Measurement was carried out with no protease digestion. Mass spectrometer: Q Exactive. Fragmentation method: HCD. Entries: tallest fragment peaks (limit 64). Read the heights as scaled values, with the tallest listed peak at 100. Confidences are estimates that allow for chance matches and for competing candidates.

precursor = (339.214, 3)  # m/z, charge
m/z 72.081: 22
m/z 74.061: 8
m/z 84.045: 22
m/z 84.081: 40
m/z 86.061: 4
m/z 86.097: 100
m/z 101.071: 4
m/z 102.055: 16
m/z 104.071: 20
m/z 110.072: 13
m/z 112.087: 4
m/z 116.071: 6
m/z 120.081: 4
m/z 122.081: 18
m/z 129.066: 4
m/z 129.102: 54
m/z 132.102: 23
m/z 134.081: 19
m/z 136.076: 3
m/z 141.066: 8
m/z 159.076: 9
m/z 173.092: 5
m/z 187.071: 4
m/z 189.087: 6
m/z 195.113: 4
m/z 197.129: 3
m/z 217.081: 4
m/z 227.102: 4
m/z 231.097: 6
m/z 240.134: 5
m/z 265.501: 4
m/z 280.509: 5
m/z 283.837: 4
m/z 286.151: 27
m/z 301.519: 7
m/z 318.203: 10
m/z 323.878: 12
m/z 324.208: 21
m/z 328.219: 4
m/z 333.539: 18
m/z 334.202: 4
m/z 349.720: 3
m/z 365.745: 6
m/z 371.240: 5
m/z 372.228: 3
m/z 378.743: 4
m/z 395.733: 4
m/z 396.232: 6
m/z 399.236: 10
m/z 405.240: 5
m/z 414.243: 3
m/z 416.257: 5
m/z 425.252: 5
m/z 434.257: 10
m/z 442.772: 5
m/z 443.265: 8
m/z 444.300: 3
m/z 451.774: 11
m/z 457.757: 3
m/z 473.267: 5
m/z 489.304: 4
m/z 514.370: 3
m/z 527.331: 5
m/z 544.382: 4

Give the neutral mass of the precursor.
It is 1014.620 Da, since (m/z − 1.00728) × 3 gives that value.

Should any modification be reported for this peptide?
The answer is no.

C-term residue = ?
L/I, that is, leucine or isoleucine.

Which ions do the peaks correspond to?
m/z 74.06: immonium T
m/z 84.05: immonium E-H2O
m/z 84.08: immonium K-NH3
m/z 86.10: immonium L/I
m/z 101.07: immonium Q
m/z 102.06: immonium E
m/z 112.09: immonium R-NH3
m/z 132.10: y1
m/z 286.15: b2
m/z 328.22: b5^2
m/z 333.54: prec-NH3^3
m/z 365.75: y6^2
m/z 371.24: a3
m/z 378.74: b6^2
m/z 399.24: b3
m/z 434.26: b7-NH3^2
m/z 442.77: b7^2
m/z 489.30: y4
m/z 527.33: b4

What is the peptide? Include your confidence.
1) RELKKTQL (prob. 0.99)

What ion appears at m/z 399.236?
At m/z 399.236 the ion is b3, which denotes the first 3 residues (REL), charge 1+.

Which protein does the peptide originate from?
Small ribosomal subunit protein uS7m (MRPS7, Q9Y2R9), residues 66 to 73.